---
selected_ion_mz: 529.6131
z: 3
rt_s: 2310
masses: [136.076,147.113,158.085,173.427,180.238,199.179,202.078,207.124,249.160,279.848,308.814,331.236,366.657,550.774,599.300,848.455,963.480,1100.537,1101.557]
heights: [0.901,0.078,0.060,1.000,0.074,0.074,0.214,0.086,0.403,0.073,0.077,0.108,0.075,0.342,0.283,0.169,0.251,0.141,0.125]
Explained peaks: y(1) +K at 147.113 | y(3) +LA at 331.236 | y(8) at 848.455 | y(9) +D at 963.480 | y(10) +H at 1100.537 | y(10) 2+ at 550.774 | y(11) 2+ +P at 599.300 | a(2) at 249.160 | imm(Y) at 136.076
Putative IDs:
  YLLPHDAMSLDLAK: fairly confident, 90%
Molecular formula: C72H115N17O21S
Cleavages seen: 6 of 13
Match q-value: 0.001
From protein: Nebulin isoform X1 (LOC100194727, A0ABM3DPL0)
Position in protein: 659-672
Species: Salmo salar
Observed mass: 1585.817 Da
Order not fixed by the main ion series: Y1-L3, A7-D11, L12-A13

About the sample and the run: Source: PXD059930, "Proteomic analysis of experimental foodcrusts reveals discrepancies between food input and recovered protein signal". Proteolysis was carried out with trypsin. MS/MS on Orbitrap Fusion, fragmentation by HCD.